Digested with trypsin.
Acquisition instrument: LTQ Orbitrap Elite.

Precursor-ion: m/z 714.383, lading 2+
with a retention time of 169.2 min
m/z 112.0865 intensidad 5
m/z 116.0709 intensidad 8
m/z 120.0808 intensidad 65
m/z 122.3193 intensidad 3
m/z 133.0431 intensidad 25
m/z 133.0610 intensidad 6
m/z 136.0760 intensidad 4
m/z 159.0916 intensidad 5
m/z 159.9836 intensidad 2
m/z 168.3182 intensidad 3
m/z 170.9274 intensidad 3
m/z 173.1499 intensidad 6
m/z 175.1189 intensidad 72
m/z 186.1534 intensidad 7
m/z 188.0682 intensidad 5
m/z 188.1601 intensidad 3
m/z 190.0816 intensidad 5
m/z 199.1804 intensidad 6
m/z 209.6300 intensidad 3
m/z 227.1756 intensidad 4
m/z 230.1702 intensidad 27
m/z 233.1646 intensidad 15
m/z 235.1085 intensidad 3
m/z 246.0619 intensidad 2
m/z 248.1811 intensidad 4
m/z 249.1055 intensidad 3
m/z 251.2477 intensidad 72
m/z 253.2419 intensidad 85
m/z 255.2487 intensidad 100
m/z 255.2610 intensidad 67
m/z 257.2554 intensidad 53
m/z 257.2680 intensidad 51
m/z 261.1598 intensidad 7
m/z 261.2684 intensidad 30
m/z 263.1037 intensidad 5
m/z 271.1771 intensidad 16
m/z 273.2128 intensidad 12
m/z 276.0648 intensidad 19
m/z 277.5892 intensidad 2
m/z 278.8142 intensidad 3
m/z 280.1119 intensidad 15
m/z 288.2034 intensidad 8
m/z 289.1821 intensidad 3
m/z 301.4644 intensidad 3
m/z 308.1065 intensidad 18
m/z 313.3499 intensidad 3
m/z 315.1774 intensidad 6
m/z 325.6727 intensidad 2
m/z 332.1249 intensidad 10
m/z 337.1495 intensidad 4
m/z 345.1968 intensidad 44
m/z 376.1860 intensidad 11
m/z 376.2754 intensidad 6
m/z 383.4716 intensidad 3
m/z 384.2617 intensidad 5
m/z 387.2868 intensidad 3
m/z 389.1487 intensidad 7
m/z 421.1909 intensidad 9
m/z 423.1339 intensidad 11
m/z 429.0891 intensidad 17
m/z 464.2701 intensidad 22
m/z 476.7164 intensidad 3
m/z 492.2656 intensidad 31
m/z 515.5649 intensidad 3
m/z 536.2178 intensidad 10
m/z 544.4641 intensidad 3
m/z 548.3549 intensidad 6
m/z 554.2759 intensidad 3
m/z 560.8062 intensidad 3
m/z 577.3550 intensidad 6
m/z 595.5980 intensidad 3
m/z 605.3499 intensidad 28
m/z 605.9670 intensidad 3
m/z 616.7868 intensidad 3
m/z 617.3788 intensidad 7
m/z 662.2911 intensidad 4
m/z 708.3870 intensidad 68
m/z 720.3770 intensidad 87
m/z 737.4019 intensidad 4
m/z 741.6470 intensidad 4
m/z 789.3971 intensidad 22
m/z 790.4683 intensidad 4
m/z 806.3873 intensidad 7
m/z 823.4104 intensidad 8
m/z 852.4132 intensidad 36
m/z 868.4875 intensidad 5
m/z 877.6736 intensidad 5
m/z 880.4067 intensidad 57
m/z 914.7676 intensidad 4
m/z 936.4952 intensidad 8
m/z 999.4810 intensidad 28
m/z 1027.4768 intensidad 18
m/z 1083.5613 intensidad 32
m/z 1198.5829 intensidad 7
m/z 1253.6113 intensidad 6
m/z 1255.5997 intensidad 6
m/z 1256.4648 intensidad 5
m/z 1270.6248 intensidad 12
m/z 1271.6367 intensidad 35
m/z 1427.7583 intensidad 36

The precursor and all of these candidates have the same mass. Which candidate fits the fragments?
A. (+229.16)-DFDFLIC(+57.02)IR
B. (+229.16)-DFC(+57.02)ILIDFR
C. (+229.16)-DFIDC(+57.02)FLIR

Pick C, (+229.16)-DFIDC(+57.02)FLIR.

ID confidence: firm, 99%
Fragment matches:
112.0865 Imm-R-NH3
120.0808 Imm-F
133.0431 Imm-C(cam)
175.1189 y1
230.1702 tag ion
271.1771 y2-NH3
288.2034 y2
345.1968 b1
376.1860 int. FID
384.2617 y3-NH3
389.1487 int. IDC(+57.02)
421.1909 int. C(+57.02)FL
423.1339 int. DC(+57.02)F
464.2701 a2
492.2656 b2
536.2178 int. FIDC(+57.02)
548.3549 y4
577.3550 a3
605.3499 b3
708.3870 y5
720.3770 b4
806.3873 y6-NH3
823.4104 y6
852.4132 a5
880.4067 b5
936.4952 y7
999.4810 a6
1027.4768 b6
1083.5613 y8
1427.7583 p